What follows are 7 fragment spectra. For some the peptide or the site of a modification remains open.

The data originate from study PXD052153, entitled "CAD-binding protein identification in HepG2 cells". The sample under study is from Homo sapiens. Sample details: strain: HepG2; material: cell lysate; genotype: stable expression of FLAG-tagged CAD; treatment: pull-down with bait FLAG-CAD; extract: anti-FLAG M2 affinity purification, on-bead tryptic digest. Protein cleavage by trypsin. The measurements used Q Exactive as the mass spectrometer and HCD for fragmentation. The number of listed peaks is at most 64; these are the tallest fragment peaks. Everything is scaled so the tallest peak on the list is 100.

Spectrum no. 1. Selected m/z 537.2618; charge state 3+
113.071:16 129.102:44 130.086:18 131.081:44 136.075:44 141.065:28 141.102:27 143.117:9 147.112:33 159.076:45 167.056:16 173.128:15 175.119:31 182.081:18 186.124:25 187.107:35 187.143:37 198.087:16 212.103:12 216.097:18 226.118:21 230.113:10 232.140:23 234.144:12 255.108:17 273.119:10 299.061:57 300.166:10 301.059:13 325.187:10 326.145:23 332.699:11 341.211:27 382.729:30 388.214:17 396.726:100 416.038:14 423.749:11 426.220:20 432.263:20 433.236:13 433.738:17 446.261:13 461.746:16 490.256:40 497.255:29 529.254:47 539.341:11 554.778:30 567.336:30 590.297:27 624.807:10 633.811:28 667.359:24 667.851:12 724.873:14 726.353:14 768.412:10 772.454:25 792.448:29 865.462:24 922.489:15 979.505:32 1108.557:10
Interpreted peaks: y1+ at 175.119; y2+ at 232.140; y3+ at 426.220; y4+ at 497.255; y6+ at 667.359; y7+ at 768.412; y8+ at 865.462; y8++ at 433.236; y9+ at 922.489; y9++ at 461.746; y10+ at 979.505; y10++ at 490.256; y11+ at 1108.557; y11++ at 554.778; y12++ at 590.297; y13++ at 633.811; y16++ at 726.353; b2+ at 159.076; b3+ at 216.097; b4+ at 273.119; y13-H2O++ at 624.807; b2-H2O+ at 141.065; b3-H2O+ at 198.087; b4-H2O+ at 255.108; b5-H2O+ at 326.145; a2+ at 131.081; internal-GGP at 212.103; internal-ASA at 230.113
Sequence: GTGGASAEGGPTGLAH[Carbamidomethyl]GR - 90%
Molecular formula: C64H104N24O25 | Theoretical neutral mass: 1608.7604 Da | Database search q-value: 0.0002 | Species: Homo sapiens

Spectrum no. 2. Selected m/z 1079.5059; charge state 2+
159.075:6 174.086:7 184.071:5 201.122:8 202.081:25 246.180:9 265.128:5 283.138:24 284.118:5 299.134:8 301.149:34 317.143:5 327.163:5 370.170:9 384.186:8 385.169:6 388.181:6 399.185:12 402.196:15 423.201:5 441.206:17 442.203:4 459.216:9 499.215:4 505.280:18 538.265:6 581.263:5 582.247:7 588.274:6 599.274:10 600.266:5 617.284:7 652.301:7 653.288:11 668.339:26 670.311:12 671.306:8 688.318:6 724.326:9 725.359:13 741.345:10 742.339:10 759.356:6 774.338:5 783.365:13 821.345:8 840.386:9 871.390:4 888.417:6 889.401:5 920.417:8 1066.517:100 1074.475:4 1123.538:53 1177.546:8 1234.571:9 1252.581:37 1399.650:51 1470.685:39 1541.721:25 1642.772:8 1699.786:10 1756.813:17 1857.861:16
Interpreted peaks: y2+ at 246.180; y4+ at 505.280; y5+ at 668.339; y6+ at 783.365; y9+ at 1066.517; y10+ at 1252.581; y11+ at 1399.650; y12+ at 1470.685; y13+ at 1541.721; y14+ at 1642.772; y15+ at 1699.786; y16+ at 1756.813; y17+ at 1857.861; b2+ at 202.081; b3+ at 301.149; b4+ at 402.196; b5+ at 459.216; b7+ at 617.284; b8+ at 688.318; b9+ at 759.356; y10-H2O+ at 1234.571; b2-H2O+ at 184.071; b3-H2O+ at 283.138; b4-H2O+ at 384.186; b4-NH3+ at 385.169; b5-H2O+ at 441.206; b6-NH3+ at 499.215; b7-H2O+ at 599.274; b8-H2O+ at 670.311; b9-H2O+ at 741.345; b10-H2O+ at 888.417; b10-NH3+ at 889.401; b11-H2O+ at 1074.475; a2+ at 174.086; internal-TG at 159.075; internal-VT at 201.122; internal-TGGT at 317.143; internal-PSVD at 399.185
Sequence: NSVTGGTAAFE[Carbamidomethyl]PSVDYC[Carbamidomethyl]VVK - 70%; or none of these - 30%

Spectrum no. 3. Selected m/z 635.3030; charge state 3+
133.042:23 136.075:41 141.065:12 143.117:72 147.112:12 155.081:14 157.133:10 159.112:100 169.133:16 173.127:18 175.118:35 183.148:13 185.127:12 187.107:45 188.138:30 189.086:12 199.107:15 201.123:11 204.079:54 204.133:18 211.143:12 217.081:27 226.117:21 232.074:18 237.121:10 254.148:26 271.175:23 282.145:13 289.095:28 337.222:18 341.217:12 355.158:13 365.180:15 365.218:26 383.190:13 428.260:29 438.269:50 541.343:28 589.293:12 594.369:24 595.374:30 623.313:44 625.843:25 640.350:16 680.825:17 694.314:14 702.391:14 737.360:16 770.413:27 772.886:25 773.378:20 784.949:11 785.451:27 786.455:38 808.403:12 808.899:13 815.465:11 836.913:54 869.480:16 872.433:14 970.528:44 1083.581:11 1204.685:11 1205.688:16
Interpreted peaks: y1+ at 175.118; y5+ at 640.350; y10++ at 623.313; y11++ at 680.825; y12++ at 737.360; y13++ at 772.886; y14++ at 808.403; y15++ at 836.913; y16++ at 872.433; b2+ at 232.074; b3+ at 289.095; a1+ at 133.042; a2+ at 204.079; y14++ iso1 at 808.899
Sequence: C[Carbamidomethyl]AGAALDVFTEEPPRDR - 99%
Molecular formula: C80H126N24O28S | Theoretical neutral mass: 1902.8894 Da | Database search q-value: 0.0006 | Species: Homo sapiens

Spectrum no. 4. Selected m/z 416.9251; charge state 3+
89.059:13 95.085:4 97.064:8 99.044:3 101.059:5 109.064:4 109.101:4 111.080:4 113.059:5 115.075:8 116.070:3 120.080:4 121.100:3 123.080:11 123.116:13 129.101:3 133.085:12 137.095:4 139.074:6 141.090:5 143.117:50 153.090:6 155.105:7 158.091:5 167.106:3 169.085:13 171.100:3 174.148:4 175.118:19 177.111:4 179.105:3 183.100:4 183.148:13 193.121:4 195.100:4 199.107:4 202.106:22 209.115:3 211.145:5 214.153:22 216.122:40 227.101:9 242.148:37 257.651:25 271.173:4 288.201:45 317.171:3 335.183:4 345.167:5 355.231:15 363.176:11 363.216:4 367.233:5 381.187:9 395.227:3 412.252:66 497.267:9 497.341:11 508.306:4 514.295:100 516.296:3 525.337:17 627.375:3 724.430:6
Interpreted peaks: y1+ at 175.118; y2+ at 288.201; y4+ at 514.295; y4++ at 257.651; y5+ at 627.375; y6+ at 724.430; b2+ at 242.148; b3+ at 355.231; b4+ at 412.252; b5+ at 525.337; y1-NH3+ at 158.091; y2-NH3+ at 271.173; y4-NH3+ at 497.267; a1+ at 143.117; a2+ at 214.153; a5+ at 497.341; internal-PE-CO at 199.107; internal-PE at 227.101
Sequence: [Carbamidomethyl]-LALGIPLPELR - 70%; or none of these - 30%

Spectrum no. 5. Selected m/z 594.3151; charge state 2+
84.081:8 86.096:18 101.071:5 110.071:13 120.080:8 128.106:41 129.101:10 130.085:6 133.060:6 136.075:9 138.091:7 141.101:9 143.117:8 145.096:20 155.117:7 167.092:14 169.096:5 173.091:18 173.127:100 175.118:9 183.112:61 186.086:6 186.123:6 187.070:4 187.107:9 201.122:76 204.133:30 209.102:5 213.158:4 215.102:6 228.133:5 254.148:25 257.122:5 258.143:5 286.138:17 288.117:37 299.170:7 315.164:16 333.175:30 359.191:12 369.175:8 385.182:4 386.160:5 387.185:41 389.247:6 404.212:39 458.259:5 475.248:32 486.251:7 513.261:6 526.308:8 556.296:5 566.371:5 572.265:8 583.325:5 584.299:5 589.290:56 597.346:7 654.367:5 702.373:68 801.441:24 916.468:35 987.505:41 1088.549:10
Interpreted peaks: y1+ at 204.133; y2+ at 333.175; y3+ at 404.212; y4+ at 475.248; y5+ at 589.290; y6+ at 702.373; y7+ at 801.441; y8+ at 916.468; y9+ at 987.505; y10+ at 1088.549; b2+ at 201.122; b4+ at 387.185; b5+ at 486.251; y1-H2O+ at 186.123; y1-NH3+ at 187.107; y2-H2O+ at 315.164; y5-NH3+ at 572.265; b2-H2O+ at 183.112; b3-H2O+ at 254.148; b4-H2O+ at 369.175; a2+ at 173.127; a4+ at 359.191; a5+ at 458.259; internal-TA-CO at 145.096; internal-TA at 173.091; internal-NA at 186.086; internal-AD at 187.070; internal-VI at 213.158; internal-DV at 215.102; internal-IN at 228.133; internal-NAA at 257.122; internal-ADV at 286.138; internal-TAD at 288.117; internal-INA at 299.170; immonium L/I at 86.096
Sequence: VTADVINAAEK[Carbamidomethyl] - 70%; or none of these - 30%

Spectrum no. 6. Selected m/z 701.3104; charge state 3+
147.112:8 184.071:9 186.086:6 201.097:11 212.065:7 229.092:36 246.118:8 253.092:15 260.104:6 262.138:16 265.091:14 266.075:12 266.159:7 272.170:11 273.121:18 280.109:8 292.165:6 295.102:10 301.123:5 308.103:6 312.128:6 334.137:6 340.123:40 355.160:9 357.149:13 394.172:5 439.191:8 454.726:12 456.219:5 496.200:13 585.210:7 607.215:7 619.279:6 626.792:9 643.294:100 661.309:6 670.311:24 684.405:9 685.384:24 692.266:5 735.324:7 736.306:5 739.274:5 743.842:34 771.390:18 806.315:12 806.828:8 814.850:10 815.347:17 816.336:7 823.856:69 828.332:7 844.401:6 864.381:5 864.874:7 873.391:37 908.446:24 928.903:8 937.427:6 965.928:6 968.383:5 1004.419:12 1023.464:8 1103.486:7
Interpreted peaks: y2+ at 272.170; y5+ at 643.294; y6+ at 771.390; y7+ at 908.446; y7++ at 454.726; y8+ at 1023.464; y10++ at 626.792; y11++ at 670.311; y12++ at 743.842; y13++ at 823.856; y14++ at 873.391; y15++ at 937.427; y16++ at 965.928; b2+ at 229.092; b3+ at 357.149; b4+ at 456.219; y11-H2O++ at 661.309; y12-NH3++ at 735.324; y13-H2O++ at 814.850; y13-NH3++ at 815.347; y14-H2O++ at 864.381; y14-NH3++ at 864.874; y15-NH3++ at 928.903; b2-NH3+ at 212.065; b3-NH3+ at 340.123; b4-NH3+ at 439.191; a2+ at 201.097; internal-GQ at 186.086; internal-DH at 253.092; internal-VC[Carbamidomethyl] at 260.104; internal-HK at 266.159; internal-C[Carbamidomethyl]F-CO at 280.109; internal-C[Carbamidomethyl]F at 308.103
Sequence: [Carbamidomethyl]-NGQVC[Carbamidomethyl]FSTQDHKPC[Carbamidomethyl]NPR - 75%; or none of these - 25%

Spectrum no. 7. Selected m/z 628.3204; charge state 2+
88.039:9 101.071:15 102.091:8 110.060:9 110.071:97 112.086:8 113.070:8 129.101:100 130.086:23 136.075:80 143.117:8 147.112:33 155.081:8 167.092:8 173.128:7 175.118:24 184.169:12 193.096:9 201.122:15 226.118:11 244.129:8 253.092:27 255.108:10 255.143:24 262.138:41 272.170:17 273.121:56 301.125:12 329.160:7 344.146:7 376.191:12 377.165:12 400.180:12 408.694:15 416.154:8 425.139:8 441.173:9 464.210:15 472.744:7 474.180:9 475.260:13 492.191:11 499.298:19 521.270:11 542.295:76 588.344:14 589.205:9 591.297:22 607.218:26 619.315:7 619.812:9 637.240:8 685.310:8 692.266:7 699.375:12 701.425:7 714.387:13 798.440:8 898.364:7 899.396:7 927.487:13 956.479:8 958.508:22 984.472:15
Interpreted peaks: y1+ at 175.118; y2+ at 272.170; y5+ at 499.298; y7+ at 699.375; y8+ at 798.440; y9+ at 927.487; y10++ at 542.295; b2+ at 329.160; b9+ at 984.472; y2-NH3+ at 255.143; b3-NH3+ at 441.173; a9+ at 956.479; prec-H2O++ at 619.315; prec-NH3++ at 619.812; immonium D at 88.039; immonium R-NH3 at 112.086
Sequence: [Carbamidomethyl]-DREVAEGGLPR - 45%; or D[Carbamidomethyl]REVAEGGLPR - 40%
Species: Homo sapiens